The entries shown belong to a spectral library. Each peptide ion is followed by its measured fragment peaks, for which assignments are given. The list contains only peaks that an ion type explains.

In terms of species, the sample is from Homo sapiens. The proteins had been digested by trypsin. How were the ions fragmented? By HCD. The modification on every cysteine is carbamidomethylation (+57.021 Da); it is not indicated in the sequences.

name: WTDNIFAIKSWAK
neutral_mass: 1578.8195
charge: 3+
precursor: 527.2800
mz_array: [120.081, 129.103, 130.086, 147.113, 159.092, 200.140, 218.150, 230.077, 331.125, 402.243, 475.777, 491.262, 500.176, 521.607, 521.939, 589.340, 613.264, 619.357, 646.853, 647.357, 697.378, 732.441, 803.481, 950.548]
intensity_array: [481, 308, 128, 200, 1000, 155, 110, 256, 217, 107, 159, 391, 186, 298, 351, 111, 199, 360, 197, 220, 279, 285, 541, 631]
assignment: ["imm(F)", "y_1-H2O", "y_1-NH3", "y_1", "imm(W)", "y_2-H2O", "y_2", "int. DN", "int. TDN", "y_7(2+)", "y_8(2+)", "y_4", "b_4-NH3", "prec-NH3(3+)", "prec-NH3(3+) 13C", "y_10(2+)", "b_5-NH3", "y_5", "y_11(2+)", "y_11(2+) 13C", "y_12(2+)", "y_6", "y_7", "y_8"]
Match confidence: 99%

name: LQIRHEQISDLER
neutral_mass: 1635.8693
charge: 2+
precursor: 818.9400
mz_array: [112.087, 175.119, 225.124, 242.151, 287.135, 304.164, 417.247, 453.254, 511.336, 532.269, 553.310, 563.782, 610.821, 619.305, 633.317, 732.400, 777.440, 809.937, 810.435, 860.451, 905.492, 989.495, 1126.549, 1220.640, 1434.769, 1462.765]
intensity_array: [64, 962, 69, 407, 58, 49, 1000, 151, 252, 48, 47, 49, 323, 154, 55, 118, 195, 194, 428, 210, 56, 130, 388, 600, 81, 194]
assignment: ["imm(R-NH3)", "y_1", "b_2-NH3", "b_2", "y_2-NH3", "y_2", "y_3", "b_7(2+)", "b_4", "y_4", "b_9(2+)", "y_9(2+)", "b_10(2+)", "y_5", "y_10-NH3(2+)", "y_6", "b_6", "prec-H2O(2+)", "prec-NH3(2+)", "y_7", "b_7", "y_8", "y_9", "b_10", "a_12", "b_12"]
Match confidence: 99%

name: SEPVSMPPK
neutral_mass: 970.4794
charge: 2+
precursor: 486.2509
mz_array: [129.103, 147.114, 169.135, 189.089, 197.130, 217.084, 226.156, 244.168, 266.152, 284.163, 323.211, 341.221, 369.204, 378.213, 415.203, 472.261, 512.259, 559.296, 658.364, 755.418]
intensity_array: [26, 49, 296, 538, 155, 318, 12, 126, 24, 61, 45, 789, 44, 1000, 61, 34, 50, 421, 209, 678]
assignment: ["y_1-H2O", "y_1", "int. PV-CO", "a_2", "int. PV", "b_2", "y_2-H2O", "y_2", "int. PVS-H2O", "int. PVS", "y_3-H2O", "y_3", "y_7-H2O(2+)", "y_7(2+)", "int. PVSM", "y_4", "int. PVSMP", "y_5", "y_6", "y_7"]
Match confidence: 99%

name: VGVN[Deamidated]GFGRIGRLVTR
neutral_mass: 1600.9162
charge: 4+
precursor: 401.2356
mz_array: [112.087, 120.081, 129.102, 157.097, 175.119, 375.235, 407.767, 411.251, 449.593, 482.616, 488.320, 501.623, 505.815, 579.349, 607.860, 616.373, 664.881, 665.373, 673.886, 684.416]
intensity_array: [45, 273, 586, 162, 152, 33, 41, 1000, 722, 168, 95, 433, 365, 106, 288, 86, 79, 420, 162, 48]
assignment: ["imm(R-NH3)", "imm(F)", "a_2", "b_2", "y_1", "y_3", "y_7(2+)", "y_11(3+)", "y_12(3+)", "y_13(3+)", "y_4", "y_14(3+)", "y_9-NH3(2+)", "y_10-NH3(2+)", "y_11-NH3(2+)", "y_11(2+)", "y_12-H2O(2+)", "y_12-NH3(2+)", "y_12(2+)", "y_6-NH3"]
Match confidence: 99%

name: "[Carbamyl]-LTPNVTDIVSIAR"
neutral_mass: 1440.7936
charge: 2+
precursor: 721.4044
mz_array: [129.102, 157.097, 175.119, 184.108, 212.103, 240.134, 246.157, 258.144, 311.170, 412.219, 446.271, 527.245, 545.340, 592.831, 658.425, 773.450, 874.497, 973.565, 1070.578, 1087.610, 1184.660]
intensity_array: [582, 618, 210, 100, 1000, 81, 54, 86, 359, 53, 289, 121, 316, 48, 413, 445, 955, 443, 46, 344, 541]
assignment: ["a_1", "b_1", "y_1", "int. PN-CO", "int. PN", "b_2-H2O", "y_2", "b_2", "int. PNV", "int. TPNV", "y_4", "int. PNVTD", "y_5", "y_11(2+)", "y_6", "y_7", "y_8", "y_9", "y_10-NH3", "y_10", "y_11"]
Match confidence: 99%